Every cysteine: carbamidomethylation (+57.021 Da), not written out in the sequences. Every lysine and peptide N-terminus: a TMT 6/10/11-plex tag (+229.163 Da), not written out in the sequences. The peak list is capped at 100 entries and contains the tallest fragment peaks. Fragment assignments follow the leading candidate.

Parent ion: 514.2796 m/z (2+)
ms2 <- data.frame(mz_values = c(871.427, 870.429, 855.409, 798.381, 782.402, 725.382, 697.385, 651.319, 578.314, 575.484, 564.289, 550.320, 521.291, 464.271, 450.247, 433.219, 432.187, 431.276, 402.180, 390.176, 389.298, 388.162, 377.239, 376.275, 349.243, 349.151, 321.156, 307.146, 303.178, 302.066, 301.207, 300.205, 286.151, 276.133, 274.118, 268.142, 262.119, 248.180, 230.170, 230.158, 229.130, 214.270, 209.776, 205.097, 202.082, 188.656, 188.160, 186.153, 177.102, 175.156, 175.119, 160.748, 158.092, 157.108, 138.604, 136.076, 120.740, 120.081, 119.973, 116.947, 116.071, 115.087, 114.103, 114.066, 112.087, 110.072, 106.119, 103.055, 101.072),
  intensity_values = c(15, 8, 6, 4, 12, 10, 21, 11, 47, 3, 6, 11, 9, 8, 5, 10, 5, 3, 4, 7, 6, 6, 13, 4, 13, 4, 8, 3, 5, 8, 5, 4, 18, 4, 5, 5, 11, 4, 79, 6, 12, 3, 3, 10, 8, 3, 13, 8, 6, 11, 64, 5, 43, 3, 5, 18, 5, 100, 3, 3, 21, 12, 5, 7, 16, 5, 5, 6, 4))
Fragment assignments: 175.119 y1+ | 303.178 y3+ | 450.247 y4+ | 564.289 y6+ | 651.319 y7+ | 377.239 b1+ | 464.271 b2+ | 521.291 b3+ | 578.314 b4+ | 725.382 b5+ | 782.402 b6+ | 157.108 y1-H2O+ | 158.092 y1-NH3+ | 229.130 y2-NH3+ | 286.151 y3-NH3+ | 433.219 y4-NH3+ | 349.243 a1+ | 550.320 a4+ | 697.385 a5+ | 177.102 GF-CO internal | 202.082 SGG internal | 205.097 GF internal | 262.119 GGF internal | 276.133 FGA internal | 349.151 SGGF internal | 112.087 immonium R-NH3 | 120.081 immonium F | 230.170 cleaved tag
ID: FSGGFGAR (prob. 0.99)
Formula: C44[13C]4H71N12[15N]O12
Precursor error: -0.3 ppm
Backbone bonds with an ion: 7 of 7
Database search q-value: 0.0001
Order not shown by the fragments: none

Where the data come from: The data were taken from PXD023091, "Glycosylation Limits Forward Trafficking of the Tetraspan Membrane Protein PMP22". Sample organism: Homo sapiens. Sample conditions: strain: HEK293; material: cell lysate; treatment: anti-myc co-immunoprecipitation (PMP22 bait); extract: anti-myc immunoprecipitate; method: TMT 6-plex, MudPIT LC-MS/MS. Proteolysis was carried out with trypsin. Fragmentation: HCD.